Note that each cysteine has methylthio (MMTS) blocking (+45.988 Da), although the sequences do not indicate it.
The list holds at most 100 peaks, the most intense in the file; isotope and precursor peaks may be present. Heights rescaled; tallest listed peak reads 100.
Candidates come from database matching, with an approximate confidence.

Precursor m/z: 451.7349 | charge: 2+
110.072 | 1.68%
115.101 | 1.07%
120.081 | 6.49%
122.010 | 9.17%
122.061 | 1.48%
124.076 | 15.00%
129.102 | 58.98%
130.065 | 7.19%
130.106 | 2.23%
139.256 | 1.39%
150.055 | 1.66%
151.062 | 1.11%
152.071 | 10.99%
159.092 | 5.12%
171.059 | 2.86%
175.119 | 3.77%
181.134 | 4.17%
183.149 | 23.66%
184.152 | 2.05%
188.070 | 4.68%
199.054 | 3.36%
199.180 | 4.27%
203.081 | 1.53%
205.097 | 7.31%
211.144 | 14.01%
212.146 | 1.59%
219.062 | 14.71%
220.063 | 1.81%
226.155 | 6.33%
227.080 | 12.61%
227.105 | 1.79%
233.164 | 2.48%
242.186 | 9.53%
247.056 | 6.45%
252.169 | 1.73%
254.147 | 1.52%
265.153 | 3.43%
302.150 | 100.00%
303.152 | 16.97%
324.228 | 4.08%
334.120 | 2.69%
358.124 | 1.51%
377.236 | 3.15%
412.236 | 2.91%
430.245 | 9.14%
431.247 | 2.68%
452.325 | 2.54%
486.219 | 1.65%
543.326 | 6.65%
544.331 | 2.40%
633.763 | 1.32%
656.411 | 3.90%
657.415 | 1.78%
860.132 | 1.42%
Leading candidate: CPLLKPW
Confidence: 99%
PTMs: only the fixed ones; Formula: C43H67N9O8S2; Explained intensity: 61%; Bonds covered: 6 of 6; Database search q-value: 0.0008; Species: Homo sapiens; Neutral mass: 901.455 Da; Stretches of unproven order: none
Marked peaks: a1+ at 122.01, W immonium at 159.09, int. PL-CO at 183.15, int. PL-CO isotope at 184.15, y1+ at 205.10, int. PL at 211.14, int. PL isotope at 212.15, a2+ at 219.06, a2+ isotope at 220.06, int. KP at 226.16, int. LK at 242.19, b2+ at 247.06, y2+ at 302.15, y2+ isotope at 303.15, int. PLL at 324.23, y6++ at 377.24, y3-H2O+ at 412.24, y3+ at 430.25, y3+ isotope at 431.25, int. PLLK at 452.33, y4+ at 543.33, y4+ isotope at 544.33, y5+ at 656.41, y5+ isotope at 657.42

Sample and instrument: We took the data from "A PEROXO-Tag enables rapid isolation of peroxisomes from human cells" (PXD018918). The sample was obtained from Homo sapiens. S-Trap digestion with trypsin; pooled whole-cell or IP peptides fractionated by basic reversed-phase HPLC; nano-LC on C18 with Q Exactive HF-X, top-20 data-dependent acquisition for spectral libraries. Sample details: strain: HEK293T; material: whole-cell lysate; extract: none (whole-cell digest); pool: Control-PEROXO and HA-PEROXO cells combined, high pH fractionated. Peptides were produced with trypsin as the protease. What were the spectra measured on? Q Exactive HF-X.